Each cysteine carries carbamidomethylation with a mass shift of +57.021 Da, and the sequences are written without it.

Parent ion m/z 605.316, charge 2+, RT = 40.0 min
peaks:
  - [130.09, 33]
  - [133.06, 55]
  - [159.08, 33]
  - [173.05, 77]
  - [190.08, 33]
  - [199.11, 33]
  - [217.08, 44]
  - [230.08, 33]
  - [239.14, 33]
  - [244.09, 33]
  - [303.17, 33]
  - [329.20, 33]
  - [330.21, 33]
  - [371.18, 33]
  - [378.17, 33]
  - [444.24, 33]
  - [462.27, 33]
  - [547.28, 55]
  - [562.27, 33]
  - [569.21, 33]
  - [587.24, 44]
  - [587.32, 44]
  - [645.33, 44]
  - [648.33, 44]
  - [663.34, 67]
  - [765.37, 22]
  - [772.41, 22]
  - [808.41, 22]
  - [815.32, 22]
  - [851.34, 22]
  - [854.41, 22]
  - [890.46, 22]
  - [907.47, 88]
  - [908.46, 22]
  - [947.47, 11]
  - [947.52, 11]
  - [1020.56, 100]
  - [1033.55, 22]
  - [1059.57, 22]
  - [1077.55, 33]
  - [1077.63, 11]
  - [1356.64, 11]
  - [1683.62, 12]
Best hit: KQTGFTPFIGN (confidence 99%)
Formula: C56H84N14O16
Matched intensity: 42%
Cleavages seen: 5 of 10
Measured neutral mass: 1208.617 Da
Order not fixed by the main ion series: K1-F5, P7-F8
Annotated peaks: b(9) at 1020.56, b(8) at 907.47, y(2)-NH3 at 173.05, b(6) at 663.34, y(1) at 133.06, b(6)-H2O at 645.33, y(6) at 648.33, y(2) at 190.08, y(3) at 303.17, a(3) at 330.21, b(10) at 1077.55, b(10)-H2O at 1059.57

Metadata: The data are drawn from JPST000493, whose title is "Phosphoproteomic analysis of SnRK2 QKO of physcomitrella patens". Sample conditions: organism: Physcomitrella patens. Peptides were generated by digestion with trypsin. Source instrument: TripleTOF 5600.